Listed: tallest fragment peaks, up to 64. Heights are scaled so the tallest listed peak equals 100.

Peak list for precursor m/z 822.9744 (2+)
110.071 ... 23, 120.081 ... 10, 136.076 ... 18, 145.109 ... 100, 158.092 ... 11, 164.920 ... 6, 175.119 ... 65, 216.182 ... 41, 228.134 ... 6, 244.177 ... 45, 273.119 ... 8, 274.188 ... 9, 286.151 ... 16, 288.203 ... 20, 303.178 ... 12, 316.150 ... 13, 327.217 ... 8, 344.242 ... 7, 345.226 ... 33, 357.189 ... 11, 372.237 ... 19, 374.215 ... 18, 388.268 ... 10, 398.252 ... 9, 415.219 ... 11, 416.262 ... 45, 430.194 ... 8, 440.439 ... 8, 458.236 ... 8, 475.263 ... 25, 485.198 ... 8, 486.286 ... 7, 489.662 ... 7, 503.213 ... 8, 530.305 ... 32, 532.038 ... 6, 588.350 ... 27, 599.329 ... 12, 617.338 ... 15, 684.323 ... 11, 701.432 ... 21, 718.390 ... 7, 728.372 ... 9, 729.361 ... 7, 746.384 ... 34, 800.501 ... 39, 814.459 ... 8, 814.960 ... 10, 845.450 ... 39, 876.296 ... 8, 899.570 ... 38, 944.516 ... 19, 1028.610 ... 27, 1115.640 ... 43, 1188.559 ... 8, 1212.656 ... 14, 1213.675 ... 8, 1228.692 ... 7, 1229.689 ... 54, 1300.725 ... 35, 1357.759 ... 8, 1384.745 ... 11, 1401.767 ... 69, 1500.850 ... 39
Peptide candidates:
  (+144.10)-VTANSEVVIITAGAR: 99%
Formula: C68[13C]3H125N20[15N]O23; Precursor error: +0.9 ppm; Backbone bonds with an ion: 13 of 14; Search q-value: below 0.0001; Species: Mus musculus
Fragment annotation: 175.119 y1; 303.178 y3; 374.215 y4; 475.263 y5; 588.350 y6; 701.432 y7; 800.501 y8; 899.570 y9; 1028.610 y10; 1115.640 y11; 1229.689 y12; 1300.725 y13; 1401.767 y14; 244.177 b1; 345.226 b2; 416.262 b3; 530.305 b4; 617.338 b5; 746.384 b6; 845.450 b7; 944.516 b8; 158.092 y1-NH3; 286.151 y3-NH3; 357.189 y4-NH3; 458.236 y5-NH3; 1212.656 y12-NH3; 1384.745 y14-NH3; 327.217 b2-H2O; 398.252 b3-H2O; 599.329 b5-H2O; 728.372 b6-H2O; 729.361 b6-NH3; 216.182 a1; 388.268 a3; 718.390 a6; 814.459 parent-NH3^2; 273.119 ANS internal; 316.150 SEV internal; 415.219 SEVV internal; 430.194 NSEV internal; 145.109 tag ion; 814.960 parent-NH3^2 iso1

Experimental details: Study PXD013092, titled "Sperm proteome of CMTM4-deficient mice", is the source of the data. This sample is of Mus musculus origin. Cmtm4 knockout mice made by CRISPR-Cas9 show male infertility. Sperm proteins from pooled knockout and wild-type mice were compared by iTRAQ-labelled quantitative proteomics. Experimental condition: material: sperm; itraq mix: Cmtm4 knockout and wild type. Enzymatic digestion was performed using trypsin. Spectra were acquired on Q Exactive.